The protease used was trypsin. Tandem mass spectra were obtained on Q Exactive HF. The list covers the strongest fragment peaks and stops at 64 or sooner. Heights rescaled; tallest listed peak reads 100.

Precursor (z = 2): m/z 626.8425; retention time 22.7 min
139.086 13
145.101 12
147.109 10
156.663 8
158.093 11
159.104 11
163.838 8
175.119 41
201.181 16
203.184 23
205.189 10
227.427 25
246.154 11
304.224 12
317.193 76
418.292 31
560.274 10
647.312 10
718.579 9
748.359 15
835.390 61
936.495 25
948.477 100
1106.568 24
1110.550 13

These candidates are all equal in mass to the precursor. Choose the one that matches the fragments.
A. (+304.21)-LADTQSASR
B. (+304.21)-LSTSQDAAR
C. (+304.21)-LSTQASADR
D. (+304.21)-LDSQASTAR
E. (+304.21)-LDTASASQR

Best fit: B

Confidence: very high, 99%
What each peak is: 175.12: y1, 246.15: y2, 317.19: y3, 560.27: y5, 647.31: y6, 748.36: y7, 835.39: y8, 418.29: b1, 936.50: b6, 158.09: y1-NH3